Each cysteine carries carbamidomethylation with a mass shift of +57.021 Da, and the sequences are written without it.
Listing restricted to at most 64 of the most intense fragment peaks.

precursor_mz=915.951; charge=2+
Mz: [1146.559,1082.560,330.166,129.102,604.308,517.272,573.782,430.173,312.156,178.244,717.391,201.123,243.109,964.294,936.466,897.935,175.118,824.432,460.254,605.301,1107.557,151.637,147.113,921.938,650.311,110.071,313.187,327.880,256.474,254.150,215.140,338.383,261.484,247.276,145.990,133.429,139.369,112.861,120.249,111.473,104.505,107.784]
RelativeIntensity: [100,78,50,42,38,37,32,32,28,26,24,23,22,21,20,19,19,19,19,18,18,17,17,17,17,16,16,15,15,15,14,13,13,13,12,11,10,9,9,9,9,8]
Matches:
* ITDLNQPM[Oxidation]GQLSGGQQK | 99%
PTMs: oxidation on M8; Elemental formula: C75H127N23O28S; Bonds covered: 8 of 16; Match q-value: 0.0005; Order not fixed by the main ion series: I1-T2, L4-Q6, P7-Q10, G14-Q16
Identified fragments: 1146.559 y11, 1082.560 y11-CH4SO, 330.166 b3, 129.102 y1-H2O, 604.308 y6, 517.272 y5, 573.782 y11++, 430.173 int. QPM[Oxidation]G, 312.156 b3-H2O, 717.391 y7, 243.109 int. GGQ, 460.254 y4, 147.113 y1, 215.140 b2

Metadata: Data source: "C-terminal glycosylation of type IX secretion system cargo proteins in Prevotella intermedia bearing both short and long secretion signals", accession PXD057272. The biological material was derived from Prevotella intermedia ATCC 25611 = DSM 20706. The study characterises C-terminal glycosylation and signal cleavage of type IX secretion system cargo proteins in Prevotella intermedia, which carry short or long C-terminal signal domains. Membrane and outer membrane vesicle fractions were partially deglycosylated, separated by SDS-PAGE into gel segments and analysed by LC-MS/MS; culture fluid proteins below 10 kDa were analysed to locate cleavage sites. Digestion: trypsin. Analysis was carried out on Orbitrap Fusion Lumos.